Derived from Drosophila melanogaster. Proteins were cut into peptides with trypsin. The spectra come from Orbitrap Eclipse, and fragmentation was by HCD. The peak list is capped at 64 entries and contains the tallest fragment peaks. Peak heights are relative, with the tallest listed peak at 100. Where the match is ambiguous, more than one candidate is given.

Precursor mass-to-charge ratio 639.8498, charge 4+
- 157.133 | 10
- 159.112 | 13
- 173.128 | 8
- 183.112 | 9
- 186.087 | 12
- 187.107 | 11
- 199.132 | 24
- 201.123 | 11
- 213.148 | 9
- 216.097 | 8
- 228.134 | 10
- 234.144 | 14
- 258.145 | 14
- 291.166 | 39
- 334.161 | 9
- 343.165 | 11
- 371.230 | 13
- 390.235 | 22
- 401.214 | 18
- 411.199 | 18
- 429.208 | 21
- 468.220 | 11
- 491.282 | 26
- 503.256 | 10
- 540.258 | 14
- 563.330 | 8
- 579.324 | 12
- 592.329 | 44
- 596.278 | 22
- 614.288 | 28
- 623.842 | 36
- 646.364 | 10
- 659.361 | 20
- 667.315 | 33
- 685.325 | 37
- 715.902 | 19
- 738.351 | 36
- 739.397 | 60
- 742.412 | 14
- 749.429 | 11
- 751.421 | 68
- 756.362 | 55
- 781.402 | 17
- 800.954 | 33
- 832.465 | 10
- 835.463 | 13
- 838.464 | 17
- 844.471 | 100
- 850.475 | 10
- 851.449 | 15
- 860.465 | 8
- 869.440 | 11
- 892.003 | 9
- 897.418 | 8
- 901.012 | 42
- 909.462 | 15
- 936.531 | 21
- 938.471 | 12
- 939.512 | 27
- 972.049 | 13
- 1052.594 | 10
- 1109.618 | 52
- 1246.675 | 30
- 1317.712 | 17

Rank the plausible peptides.
AGSGGVGQAAISVALAHGLTVFTTVGSK - high

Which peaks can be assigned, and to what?
y2 = 234.144 | y3 = 291.166 | y4 = 390.235 | y5 = 491.282 | y6 = 592.329 | y7 = 739.397 | y8 = 838.464 | y9 = 939.512 | y10 = 1052.594 | y11 = 1109.618 | y12 = 1246.675 | y12(2+) = 623.842 | y13 = 1317.712 | y13(2+) = 659.361 | y14(2+) = 715.902 | y15(2+) = 751.421 | y16(2+) = 800.954 | y17(2+) = 844.471 | y18(2+) = 901.012 | y19(2+) = 936.531 | y20(2+) = 972.049 | b3 = 216.097 | b6 = 429.208 | b8 = 614.288 | b9 = 685.325 | b10 = 756.362 | b11 = 869.440 | y4-17(2+) = 187.107 | y15-18(2+) = 742.412 | y17-18(2+) = 835.463 | y18-18(2+) = 892.003 | b6-18 = 411.199 | b7-18 = 468.220 | b8-18 = 596.278 | b9-18 = 667.315 | b10-18 = 738.351 | b12-18 = 938.471 | a6 = 401.214 | int. IS-28 = 173.128 | int. IS-18 = 183.112 | int. GQ = 186.087 | int. IS = 201.123 | int. SVA = 258.145 | int. AISV = 371.230

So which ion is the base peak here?
Ion: y17(2+). m/z: 844.471. Corresponds to the last 17 residues (SVALAHGLTVFTTVGSK), charge 2+.

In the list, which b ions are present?
b3, b6, b8, b9, b10 and b11.